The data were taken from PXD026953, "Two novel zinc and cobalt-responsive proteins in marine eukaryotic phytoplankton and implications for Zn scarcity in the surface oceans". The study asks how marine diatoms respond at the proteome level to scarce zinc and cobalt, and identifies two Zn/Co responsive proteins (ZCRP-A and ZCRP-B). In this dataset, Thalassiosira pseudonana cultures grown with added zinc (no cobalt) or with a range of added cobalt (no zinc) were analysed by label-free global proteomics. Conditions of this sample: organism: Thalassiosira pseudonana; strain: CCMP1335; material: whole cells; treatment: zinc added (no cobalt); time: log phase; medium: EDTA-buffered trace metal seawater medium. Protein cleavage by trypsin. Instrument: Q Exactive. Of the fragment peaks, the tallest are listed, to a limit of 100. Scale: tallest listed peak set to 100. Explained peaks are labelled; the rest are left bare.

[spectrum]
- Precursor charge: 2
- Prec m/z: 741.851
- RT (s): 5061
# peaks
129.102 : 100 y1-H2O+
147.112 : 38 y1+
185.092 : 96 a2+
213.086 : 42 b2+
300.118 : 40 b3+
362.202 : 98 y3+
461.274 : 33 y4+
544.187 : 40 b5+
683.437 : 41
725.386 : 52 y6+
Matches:
  DPSDETITYVTNK (0.99)
Elemental formula: C63H99N15O26
Intensity explained: 93%
Bond coverage: 7 of 12
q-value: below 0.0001
Protein: Limiting CO2-inducible protein B/C beta carbonyic anhydrase domain-containing protein (THAPSDRAFT_1093, B8BPY6)
Location: 263-275
Measured neutral mass: 1481.687 Da
Stretches of unproven order: D1-P2, D4-E5, T6-I7, T8-Y9, T11-N12